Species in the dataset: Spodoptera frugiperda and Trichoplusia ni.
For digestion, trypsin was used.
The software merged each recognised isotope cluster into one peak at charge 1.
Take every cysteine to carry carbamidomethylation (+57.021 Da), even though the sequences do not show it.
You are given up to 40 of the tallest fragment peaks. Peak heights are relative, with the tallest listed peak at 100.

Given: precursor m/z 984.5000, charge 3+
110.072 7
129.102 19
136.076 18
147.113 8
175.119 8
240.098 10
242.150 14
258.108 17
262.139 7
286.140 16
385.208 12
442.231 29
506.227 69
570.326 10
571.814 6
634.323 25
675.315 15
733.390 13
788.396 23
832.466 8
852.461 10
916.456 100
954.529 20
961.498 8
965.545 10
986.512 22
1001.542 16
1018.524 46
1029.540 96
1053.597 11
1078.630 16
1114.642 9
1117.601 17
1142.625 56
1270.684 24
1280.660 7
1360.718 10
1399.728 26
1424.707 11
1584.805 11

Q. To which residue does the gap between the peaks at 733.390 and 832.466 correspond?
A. The spacing of 99.076 matches valine (V), whose residue mass is 99.068.

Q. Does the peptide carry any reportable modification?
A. The answer is yes: oxidation on M1 and oxidation on M23.

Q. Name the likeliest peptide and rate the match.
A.
#1 M(+15.99)LREELQLLQEQGSYVGEVVKPM(+15.99)DK (99%)

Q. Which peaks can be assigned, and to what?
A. 129.102 y1-H2O, 136.076 imm. Y, 147.113 y1, 240.098 internal QE-H2O, 242.150 internal LQ, 258.108 internal QE, 262.139 y2, 286.140 internal VGE, 385.208 internal VGEV, 442.231 y4-CH4SO, 506.227 y4, 570.326 y5-CH4SO, 571.814 b9++, 634.323 y5, 675.315 b5, 733.390 y6, 788.396 b6, 832.466 y7, 852.461 b7-CH4SO, 916.456 b7, 954.529 y9-CH4SO, 961.498 y8, 965.545 b8-CH4SO, 1001.542 a8, 1018.524 y9, 1029.540 b8, 1053.597 y10-CH4SO, 1078.630 b9-CH4SO, 1117.601 y10, 1142.625 b9, 1270.684 b10, 1280.660 y11, 1360.718 y13-CH4SO, 1399.728 b11, 1424.707 y13, 1584.805 b13

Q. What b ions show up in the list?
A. b5, b6, b7, b8, b9, b10, b11 and b13.

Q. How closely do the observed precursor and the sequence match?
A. The computed m/z is 984.4999; the error is therefore +0.1 ppm.

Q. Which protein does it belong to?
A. 26S proteasome regulatory subunit 8 (SFRICE_024329, A0A2H1WC68, Spodoptera frugiperda), residues 54 to 78; the same sequence is also encoded elsewhere (other genes: 1).